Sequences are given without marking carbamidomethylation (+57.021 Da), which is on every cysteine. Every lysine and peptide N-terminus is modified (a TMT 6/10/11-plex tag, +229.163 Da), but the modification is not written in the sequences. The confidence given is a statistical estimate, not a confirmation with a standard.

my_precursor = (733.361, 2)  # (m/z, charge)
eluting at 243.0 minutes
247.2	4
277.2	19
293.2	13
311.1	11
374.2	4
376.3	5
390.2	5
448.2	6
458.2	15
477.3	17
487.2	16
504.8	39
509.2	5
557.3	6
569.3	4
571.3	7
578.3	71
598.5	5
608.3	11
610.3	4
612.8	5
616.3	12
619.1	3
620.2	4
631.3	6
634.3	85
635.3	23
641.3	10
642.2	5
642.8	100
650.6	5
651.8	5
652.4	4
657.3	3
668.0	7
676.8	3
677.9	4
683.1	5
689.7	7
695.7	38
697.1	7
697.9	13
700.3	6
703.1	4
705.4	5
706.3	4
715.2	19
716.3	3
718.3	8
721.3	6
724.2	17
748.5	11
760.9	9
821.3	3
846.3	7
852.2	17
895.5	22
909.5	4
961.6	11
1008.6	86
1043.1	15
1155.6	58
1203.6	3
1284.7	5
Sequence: GFADQFLFEY - secure
Modifications: only the fixed ones; Molecular formula: C69[13C]4H97N12[15N]O19; Monoisotopic mass: 1464.7128 Da; Explained intensity: 32%; Backbone bonds with an ion: 7 of 9; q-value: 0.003; Species: Rattus norvegicus; Residues whose order the peaks leave open: G1-A3
Ions assigned:
m/z 311.1: y2 +EY
m/z 458.2: y3 +F
m/z 571.3: y4 +L
m/z 718.3: y5 +F
m/z 961.6: y7 +DQ
m/z 620.2: b4
m/z 748.5: b5 +Q
m/z 895.5: b6 +F
m/z 1008.6: b7 +L
m/z 1155.6: b8 +F
m/z 1284.7: b9 +E
m/z 293.2: y2-H2O
m/z 700.3: y5-H2O
m/z 487.2: b3-H2O
m/z 477.3: a3
m/z 724.2: p-H2O++

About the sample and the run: The sample comes from Rattus norvegicus. Sample details: strain: Han Wistar (RjHan:WI); time: 12 weeks on diet; diet: CDAA and CSAA animals mixed in one TMT plex. The peptides come from proteins digested with trypsin. The instrument was Orbitrap Fusion Lumos, and the fragmentation method was CID. Low-resolution MS/MS; allow 0.5 m/z on fragment masses.